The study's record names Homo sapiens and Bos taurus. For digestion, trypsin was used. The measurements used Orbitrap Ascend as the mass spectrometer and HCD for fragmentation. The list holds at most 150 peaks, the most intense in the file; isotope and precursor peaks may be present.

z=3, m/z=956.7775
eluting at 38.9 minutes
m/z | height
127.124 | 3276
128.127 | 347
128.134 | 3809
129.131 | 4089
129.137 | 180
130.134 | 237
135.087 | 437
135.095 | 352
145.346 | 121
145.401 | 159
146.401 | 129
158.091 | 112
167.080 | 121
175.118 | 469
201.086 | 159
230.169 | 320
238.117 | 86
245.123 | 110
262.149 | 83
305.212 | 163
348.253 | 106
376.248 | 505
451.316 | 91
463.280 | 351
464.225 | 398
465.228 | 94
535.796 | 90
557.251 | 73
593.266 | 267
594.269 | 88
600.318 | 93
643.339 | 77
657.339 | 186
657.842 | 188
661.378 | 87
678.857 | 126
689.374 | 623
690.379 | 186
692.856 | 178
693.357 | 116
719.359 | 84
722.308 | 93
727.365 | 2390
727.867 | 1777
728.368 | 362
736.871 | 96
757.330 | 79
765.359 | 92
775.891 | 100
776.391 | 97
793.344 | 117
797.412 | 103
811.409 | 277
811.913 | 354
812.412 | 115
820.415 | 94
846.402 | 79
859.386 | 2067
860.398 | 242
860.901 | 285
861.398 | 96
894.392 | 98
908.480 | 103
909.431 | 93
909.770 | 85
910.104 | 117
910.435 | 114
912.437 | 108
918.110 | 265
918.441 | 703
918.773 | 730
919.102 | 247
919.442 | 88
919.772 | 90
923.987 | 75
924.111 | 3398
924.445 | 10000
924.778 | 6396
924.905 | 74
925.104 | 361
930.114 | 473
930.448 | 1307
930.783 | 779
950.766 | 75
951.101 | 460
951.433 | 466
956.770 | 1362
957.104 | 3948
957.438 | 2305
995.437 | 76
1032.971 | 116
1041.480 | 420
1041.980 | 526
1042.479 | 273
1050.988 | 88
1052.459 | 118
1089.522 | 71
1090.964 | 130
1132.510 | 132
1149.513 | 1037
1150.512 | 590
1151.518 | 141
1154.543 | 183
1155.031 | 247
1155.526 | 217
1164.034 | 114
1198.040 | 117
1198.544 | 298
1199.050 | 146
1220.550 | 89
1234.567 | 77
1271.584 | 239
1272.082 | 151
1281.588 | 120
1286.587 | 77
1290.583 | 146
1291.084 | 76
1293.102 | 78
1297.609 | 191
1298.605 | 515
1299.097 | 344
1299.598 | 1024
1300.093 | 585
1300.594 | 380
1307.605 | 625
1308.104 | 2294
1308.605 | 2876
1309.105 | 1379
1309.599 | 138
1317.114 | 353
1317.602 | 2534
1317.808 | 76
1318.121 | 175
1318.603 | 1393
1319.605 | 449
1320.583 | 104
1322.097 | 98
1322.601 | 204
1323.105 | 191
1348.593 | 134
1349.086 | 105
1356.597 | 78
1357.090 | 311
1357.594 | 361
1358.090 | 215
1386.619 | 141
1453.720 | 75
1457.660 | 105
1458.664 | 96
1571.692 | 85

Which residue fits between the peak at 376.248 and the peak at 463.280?
The gap comes to 87.032. The residue that fits is serine (S), residue mass 87.032.

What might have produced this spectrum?
1) (tmtpro)-ASPEPQRENAS(ph)PAPGTTAEEAMSR (prob. 0.99)

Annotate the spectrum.
reporter = 127.12; reporter = 128.13; reporter = 128.13; reporter = 129.13; reporter = 129.14; reporter = 130.13; y1-NH3 = 158.09; y1 = 175.12; internal AE = 201.09; y2-NH3 = 245.12; y2 = 262.15; intact tag = 305.21; a1 = 348.25; b1 = 376.25; b2 = 463.28; y4 = 464.23; y4 isotope = 465.23; b7++ = 535.80; internal PGTTAE = 557.25; y5 = 593.27; y5 isotope = 594.27; b8++ = 600.32; b9++ = 657.34; b9++ isotope = 657.84; a4 = 661.38; b4 = 689.37; b4 isotope = 690.38; b10++ = 692.86; b10++ isotope = 693.36; y6 = 722.31; b11-H3PO4++ = 727.37; b11-H3PO4++ isotope = 727.87; b11-H3PO4++ 2nd isotope = 728.37; b12-H3PO4++ = 775.89; b12-H3PO4++ isotope = 776.39; y7 = 793.34; b13-H3PO4++ = 811.41; b13-H3PO4++ isotope = 811.91; b13-H3PO4++ 2nd isotope = 812.41; y8 = 894.39; precursor-H3PO4+++ = 924.11; precursor-H3PO4+++ isotope = 924.45; precursor-H3PO4+++ 2nd isotope = 924.78; precursor-H2O+++ = 950.77; precursor-NH3+++ = 951.10; precursor-NH3+++ isotope = 951.43; precursor+++ = 956.77; precursor+++ isotope = 957.10; precursor+++ 2nd isotope = 957.44; y9 = 995.44; y20-H3PO4++ = 1041.48; y20-H3PO4++ isotope = 1041.98; y20-H3PO4++ 2nd isotope = 1042.48; y10 = 1052.46; y11 = 1149.51; y11 isotope = 1150.51; y11 2nd isotope = 1151.52; y23-H3PO4++ = 1198.04; y23-H3PO4++ isotope = 1198.54; y23-H3PO4++ 2nd isotope = 1199.05; y12 = 1220.55; b23-H3PO4++ = 1298.61; b23-H3PO4++ isotope = 1299.10; y13-H2O = 1299.60; y13-H2O isotope = 1300.59; y13 = 1317.60; y13 isotope = 1318.60; y13 2nd isotope = 1319.61; y14-H3PO4 = 1386.62; b11-H3PO4 = 1453.72; y15-H3PO4 = 1457.66; y15-H3PO4 isotope = 1458.66; y16-H3PO4 = 1571.69